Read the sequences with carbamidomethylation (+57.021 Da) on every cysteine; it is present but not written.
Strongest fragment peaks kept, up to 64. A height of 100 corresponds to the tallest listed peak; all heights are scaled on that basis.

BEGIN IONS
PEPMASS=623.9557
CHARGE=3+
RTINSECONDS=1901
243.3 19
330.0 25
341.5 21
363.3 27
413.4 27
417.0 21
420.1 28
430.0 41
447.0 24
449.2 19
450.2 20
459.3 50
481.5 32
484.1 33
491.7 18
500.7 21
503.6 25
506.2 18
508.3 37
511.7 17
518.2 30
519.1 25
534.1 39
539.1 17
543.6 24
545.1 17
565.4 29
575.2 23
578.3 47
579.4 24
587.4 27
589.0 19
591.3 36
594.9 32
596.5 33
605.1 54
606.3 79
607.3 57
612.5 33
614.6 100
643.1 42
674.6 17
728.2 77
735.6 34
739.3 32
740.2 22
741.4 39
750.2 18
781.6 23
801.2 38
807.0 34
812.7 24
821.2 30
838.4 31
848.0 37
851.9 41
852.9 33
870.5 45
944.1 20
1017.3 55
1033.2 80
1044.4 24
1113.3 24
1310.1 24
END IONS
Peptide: TLGQENPIFMM[Oxidation]SDSGAR [85%]
Elemental formula: C77H124N22O28S2 | Precursor error: +3.0 ppm | Matched intensity: 17% | Backbone bonds with an ion: 5 of 16 | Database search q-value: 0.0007 | Protein match: DNA-directed RNA polymerase subunit beta' (rpoC, A0A2T5IJC0) | Protein positions: 719-735 | Precursor neutral mass: 1868.845 Da | Order not fixed by the main ion series: T1-Q4, E5-N6, P7-I8, F9-M10, M11-G15, A16-R17
Fragment assignments: 491.7 b9-H2O 2+; 575.2 y6-NH3; 614.6 y11 2+; 643.1 b6; 735.6 y13 2+; 739.3 y7; 812.7 b15 2+; 1017.3 y9; 1113.3 y10-NH3 or b10-H2O

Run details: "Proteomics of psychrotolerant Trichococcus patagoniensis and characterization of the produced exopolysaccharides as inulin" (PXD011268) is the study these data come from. Derived from Trichococcus patagoniensis. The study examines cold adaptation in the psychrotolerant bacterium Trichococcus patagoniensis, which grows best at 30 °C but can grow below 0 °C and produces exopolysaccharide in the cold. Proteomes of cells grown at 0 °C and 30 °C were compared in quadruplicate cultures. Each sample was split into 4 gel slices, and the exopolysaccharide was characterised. The sample: strain: DSM 18806T; material: cells; treatment: growth at 30 °C; extract: French press lysate, in-gel tryptic digest; fraction: gel slice d. The peptides come from proteins digested with trypsin. Acquisition: CID on LTQ Orbitrap. Expect fragment mass errors of up to 0.5 m/z.